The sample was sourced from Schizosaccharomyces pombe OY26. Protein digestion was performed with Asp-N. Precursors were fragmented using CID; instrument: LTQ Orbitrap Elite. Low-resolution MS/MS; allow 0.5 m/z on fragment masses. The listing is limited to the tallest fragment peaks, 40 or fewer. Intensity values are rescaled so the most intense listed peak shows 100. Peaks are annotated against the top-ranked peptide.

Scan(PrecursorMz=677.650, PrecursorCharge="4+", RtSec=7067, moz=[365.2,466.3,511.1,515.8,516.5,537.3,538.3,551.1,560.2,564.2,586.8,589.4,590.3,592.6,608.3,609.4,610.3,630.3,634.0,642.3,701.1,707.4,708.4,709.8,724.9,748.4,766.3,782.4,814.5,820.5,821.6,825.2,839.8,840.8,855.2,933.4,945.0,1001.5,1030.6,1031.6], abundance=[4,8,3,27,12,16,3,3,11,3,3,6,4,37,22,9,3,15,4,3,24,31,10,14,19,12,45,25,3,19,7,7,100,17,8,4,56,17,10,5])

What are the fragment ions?
365.2: y(3)
466.3: y(4)
537.3: y(5)
608.3: y(6)
707.4: y(7)
820.5: y(8)
1030.6: y(10)
515.8: y(10)^2+
589.4: y(11)^2+
709.8: b(13)^2+
766.3: b(14)^2+
839.8: b(15)^2+
592.6: b(16)^3+
945.0: b(17)^2+
630.3: b(17)^3+
1001.5: b(18)^2+
748.4: b(21)^3+
560.2: b(15)^3+ or b(10)^2+
701.1: b(19)^3+ or b(13)-NH3^2+
538.3: y(5) 13C
708.4: y(7) 13C
821.6: y(8) 13C
1031.6: y(10) 13C

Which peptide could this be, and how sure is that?
DAKKVKVYGEVSLLFPLIVAATFAK
P(correct): 99%

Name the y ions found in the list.
y3, y4, y5, y6, y7, y8, y10 and y11.

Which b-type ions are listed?
b13, b14, b15, b16, b17, b18 and b21.

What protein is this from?
Probable deoxyhypusine synthase (SPBC1271.04c, O94337), residues 326 to 350.